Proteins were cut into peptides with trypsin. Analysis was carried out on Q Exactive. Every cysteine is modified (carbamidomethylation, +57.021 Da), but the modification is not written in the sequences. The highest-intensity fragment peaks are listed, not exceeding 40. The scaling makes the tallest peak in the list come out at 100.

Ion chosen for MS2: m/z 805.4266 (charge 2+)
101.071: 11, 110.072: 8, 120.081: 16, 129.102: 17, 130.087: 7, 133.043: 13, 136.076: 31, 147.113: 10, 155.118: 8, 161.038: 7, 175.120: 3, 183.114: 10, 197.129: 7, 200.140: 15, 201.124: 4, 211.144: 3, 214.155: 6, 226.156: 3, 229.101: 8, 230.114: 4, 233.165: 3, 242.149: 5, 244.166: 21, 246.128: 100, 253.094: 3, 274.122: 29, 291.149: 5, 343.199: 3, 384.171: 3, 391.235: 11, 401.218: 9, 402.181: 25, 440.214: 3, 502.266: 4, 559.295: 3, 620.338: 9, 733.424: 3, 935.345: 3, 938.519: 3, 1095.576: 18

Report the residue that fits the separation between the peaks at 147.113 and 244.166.
Spacing 97.053 -> proline (P), residue mass 97.053.

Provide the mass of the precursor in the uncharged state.
It comes to 1608.839 Da, via (m/z − 1.00728) × 2.

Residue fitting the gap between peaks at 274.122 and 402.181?
The gap is 128.059, which matches glutamine (Q), residue mass 128.059.

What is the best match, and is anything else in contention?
{"CIQLGTGFITQFPK": "confident"}

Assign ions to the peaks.
- y1+, 147.113
- y2+, 244.166
- y3+, 391.235
- y5+, 620.338
- y6+, 733.424
- y10+, 1095.576
- b2+, 274.122
- b3+, 402.181
- y1-H2O+, 129.102
- y1-NH3+, 130.087
- y2-H2O+, 226.156
- y4-NH3+, 502.266
- b3-H2O+, 384.171
- a1+, 133.043
- a2+, 246.128
- int IQ-CO, 214.155
- int TQ, 230.114
- int IQ, 242.149
- int ITQ, 343.199
- imm. Q, 101.071
- imm. F, 120.081

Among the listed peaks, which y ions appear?
y1, y2, y3, y5, y6 and y10.

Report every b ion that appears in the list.
b2 and b3.

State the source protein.
Cyclic nucleotide-binding domain-containing protein (HMPREF9195_00483, A0AA87NUK1, Treponema medium), residues 264 to 277.